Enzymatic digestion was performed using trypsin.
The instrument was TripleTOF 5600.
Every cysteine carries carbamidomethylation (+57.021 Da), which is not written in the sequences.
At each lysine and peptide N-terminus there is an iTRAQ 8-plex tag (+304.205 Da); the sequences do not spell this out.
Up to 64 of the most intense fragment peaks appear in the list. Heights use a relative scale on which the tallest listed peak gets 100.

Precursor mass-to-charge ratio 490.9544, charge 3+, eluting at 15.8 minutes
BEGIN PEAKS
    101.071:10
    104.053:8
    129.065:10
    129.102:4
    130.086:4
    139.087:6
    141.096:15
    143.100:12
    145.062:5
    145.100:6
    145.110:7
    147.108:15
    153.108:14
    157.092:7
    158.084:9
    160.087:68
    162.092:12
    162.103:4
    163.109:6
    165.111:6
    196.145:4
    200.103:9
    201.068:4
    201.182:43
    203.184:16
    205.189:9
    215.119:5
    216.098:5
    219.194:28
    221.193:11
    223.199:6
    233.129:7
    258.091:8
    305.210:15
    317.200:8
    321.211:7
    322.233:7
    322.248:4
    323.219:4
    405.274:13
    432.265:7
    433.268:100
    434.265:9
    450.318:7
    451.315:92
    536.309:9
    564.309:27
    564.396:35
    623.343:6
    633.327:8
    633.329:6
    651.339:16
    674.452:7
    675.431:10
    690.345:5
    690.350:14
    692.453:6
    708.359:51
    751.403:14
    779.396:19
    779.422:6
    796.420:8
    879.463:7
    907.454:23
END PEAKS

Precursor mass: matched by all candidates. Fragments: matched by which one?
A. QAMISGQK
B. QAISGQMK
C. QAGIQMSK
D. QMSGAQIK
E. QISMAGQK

D, namely QMSGAQIK.

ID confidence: 0.99
Peak labels: 101.071: Imm-Q | 104.053: Imm-M | 129.065: internal-GA | 200.103: internal-AQ | 216.098: internal-SGA | 305.210: intact tag | 405.274: a1 | 433.268: b1 | 451.315: y1 | 536.309: a2 | 564.309: b2 | 564.396: y2 | 623.343: a3 | 633.329: b3-18 | 651.339: b3 | 675.431: y3-17 | 690.350: b4-18 | 692.453: y3 | 708.359: b4 | 751.403: a5 | 779.396: b5 | 879.463: a6 | 907.454: b6